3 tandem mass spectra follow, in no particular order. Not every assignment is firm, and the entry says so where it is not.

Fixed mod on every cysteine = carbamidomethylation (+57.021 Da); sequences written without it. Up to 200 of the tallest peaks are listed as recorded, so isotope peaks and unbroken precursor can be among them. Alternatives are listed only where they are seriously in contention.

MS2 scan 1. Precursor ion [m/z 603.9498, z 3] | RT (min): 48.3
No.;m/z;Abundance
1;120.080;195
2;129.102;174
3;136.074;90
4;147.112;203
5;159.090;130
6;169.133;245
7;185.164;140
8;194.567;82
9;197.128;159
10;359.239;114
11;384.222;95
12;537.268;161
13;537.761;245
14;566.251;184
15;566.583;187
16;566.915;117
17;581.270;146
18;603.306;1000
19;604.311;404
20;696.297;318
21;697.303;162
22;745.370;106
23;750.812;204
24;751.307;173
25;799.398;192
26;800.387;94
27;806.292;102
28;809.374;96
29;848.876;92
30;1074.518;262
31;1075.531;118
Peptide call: no confident match

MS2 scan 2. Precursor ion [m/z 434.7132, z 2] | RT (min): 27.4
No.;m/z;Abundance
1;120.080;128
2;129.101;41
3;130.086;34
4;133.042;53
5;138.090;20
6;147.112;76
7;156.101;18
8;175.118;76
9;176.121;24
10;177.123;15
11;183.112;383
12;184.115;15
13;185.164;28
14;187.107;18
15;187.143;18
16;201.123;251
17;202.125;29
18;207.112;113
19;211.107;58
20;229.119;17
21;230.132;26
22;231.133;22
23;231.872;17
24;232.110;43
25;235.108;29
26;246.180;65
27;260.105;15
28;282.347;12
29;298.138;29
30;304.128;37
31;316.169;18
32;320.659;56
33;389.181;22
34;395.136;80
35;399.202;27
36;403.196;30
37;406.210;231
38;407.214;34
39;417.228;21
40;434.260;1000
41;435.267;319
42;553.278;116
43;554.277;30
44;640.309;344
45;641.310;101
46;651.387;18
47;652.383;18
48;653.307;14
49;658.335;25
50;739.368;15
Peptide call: EVSFCVK (confidence 98%)
Formula: C38H61N9O12S
Labelled peaks: {"120.080": "immonium F", "129.101": "y1-H2O+", "130.086": "y1-NH3+", "133.042": "immonium C(cam)", "147.112": "y1+", "187.107": "internal VS", "201.123": "a2+", "202.125": "a2+ M+1", "207.112": "internal SF-CO", "211.107": "b2-H2O+", "229.119": "b2+", "232.110": "internal CV-CO", "235.108": "internal SF", "246.180": "y2+", "260.105": "internal CV", "298.138": "b3-H2O+", "320.659": "y5++", "389.181": "y3-NH3+", "395.136": "internal SFC", "406.210": "y3+", "407.214": "y3+ M+1", "553.278": "y4+", "554.277": "y4+ M+1", "640.309": "y5+", "641.310": "y5+ M+1"}

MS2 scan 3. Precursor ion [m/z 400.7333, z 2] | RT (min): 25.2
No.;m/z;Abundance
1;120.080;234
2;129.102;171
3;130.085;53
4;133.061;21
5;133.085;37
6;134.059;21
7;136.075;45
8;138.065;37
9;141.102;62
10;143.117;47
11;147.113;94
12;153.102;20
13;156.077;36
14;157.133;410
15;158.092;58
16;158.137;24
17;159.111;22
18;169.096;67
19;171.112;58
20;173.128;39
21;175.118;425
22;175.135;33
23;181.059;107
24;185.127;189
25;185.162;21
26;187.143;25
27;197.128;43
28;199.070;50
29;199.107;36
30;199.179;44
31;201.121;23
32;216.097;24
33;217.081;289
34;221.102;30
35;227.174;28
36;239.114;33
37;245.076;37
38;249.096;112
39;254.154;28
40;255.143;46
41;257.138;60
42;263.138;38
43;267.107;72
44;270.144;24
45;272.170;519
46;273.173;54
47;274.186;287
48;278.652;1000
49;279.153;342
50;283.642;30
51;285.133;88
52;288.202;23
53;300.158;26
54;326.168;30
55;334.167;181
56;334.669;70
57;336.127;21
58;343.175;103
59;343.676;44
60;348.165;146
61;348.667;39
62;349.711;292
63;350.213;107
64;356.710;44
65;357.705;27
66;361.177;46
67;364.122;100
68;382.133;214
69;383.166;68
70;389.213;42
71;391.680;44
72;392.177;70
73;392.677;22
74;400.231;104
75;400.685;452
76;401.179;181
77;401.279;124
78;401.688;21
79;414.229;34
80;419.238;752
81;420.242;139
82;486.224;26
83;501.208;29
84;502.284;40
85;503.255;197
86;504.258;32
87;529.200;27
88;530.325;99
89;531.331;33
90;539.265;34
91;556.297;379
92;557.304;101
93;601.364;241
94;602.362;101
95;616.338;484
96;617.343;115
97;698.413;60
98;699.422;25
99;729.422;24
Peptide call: ALLNDVR (confidence 95%)
Formula: C34H61N11O11
Labelled peaks: {"157.133": "a2+", "158.092": "y1-NH3+", "158.137": "a2+ M+1", "175.118": "y1+", "185.127": "b2+", "274.186": "y2+", "300.158": "y5-NH3++", "389.213": "y3+", "486.224": "y4-NH3+", "503.255": "y4+", "504.258": "y4+ M+1", "616.338": "y5+", "617.343": "y5+ M+1", "729.422": "y6+"}

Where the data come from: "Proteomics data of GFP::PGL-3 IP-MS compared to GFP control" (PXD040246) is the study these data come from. In terms of species, the sample is from Caenorhabditis elegans. Recorded for this sample: material: embryos; treatment: heat stress (26 °C); extract: GFP-Trap immunoprecipitation. Proteins were digested with trypsin. The instrument was Orbitrap Exploris 480, and the fragmentation method was HCD.